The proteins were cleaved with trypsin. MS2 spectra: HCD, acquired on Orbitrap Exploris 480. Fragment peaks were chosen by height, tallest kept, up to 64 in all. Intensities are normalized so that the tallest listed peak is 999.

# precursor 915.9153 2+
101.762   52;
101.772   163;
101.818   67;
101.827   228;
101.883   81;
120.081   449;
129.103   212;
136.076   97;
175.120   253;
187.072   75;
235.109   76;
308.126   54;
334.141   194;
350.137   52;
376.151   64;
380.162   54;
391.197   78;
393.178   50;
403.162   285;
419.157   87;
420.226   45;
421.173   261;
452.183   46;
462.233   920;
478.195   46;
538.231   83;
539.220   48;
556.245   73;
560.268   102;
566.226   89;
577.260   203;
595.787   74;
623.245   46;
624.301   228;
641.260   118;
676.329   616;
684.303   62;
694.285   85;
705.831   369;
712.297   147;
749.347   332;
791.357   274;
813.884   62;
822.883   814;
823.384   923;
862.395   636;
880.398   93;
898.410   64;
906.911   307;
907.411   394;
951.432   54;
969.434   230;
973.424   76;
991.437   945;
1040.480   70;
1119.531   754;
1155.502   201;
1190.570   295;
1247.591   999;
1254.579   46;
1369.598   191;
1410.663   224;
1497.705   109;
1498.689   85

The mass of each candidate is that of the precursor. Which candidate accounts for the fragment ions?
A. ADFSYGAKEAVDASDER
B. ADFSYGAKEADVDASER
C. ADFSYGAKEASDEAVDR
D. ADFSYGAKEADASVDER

ADFSYGAKEADVDASER, labeled B. In terms of matched b and y ions, the counts are 25 for A, 29 for B, 23 for C and 25 for D.

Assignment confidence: 99%
Annotation: y1 175.120; y3 391.197; y4 462.233; y5 577.260; y6 676.329; y7 791.357; y8 862.395; y9 991.437; y10 1119.531; y10^2 560.268; y11 1190.570; y11^2 595.787; y12 1247.591; y12^2 624.301; y13 1410.663; y13^2 705.831; y14^2 749.347; y15^2 822.883; y16^2 880.398; b2 187.072; b3 334.141; b4 421.173; b6 641.260; b7 712.297; b9 969.434; b10 1040.480; b11 1155.502; b12 1254.579; b13 1369.598; y9-H2O 973.424; y15-H2O^2 813.884; b4-H2O 403.162; b5-H2O 566.226; b6-H2O 623.245; b7-H2O 694.285; b9-H2O 951.432; a4 393.178; a7 684.303; precursor-H2O^2 906.911; int(FS) 235.109; int(SYG) 308.126; int(DFS) 350.137; int(YGAK) 420.226; F immonium 120.081; Y immonium 136.076; y15^2 M+1 823.384; precursor-H2O^2 M+1 907.411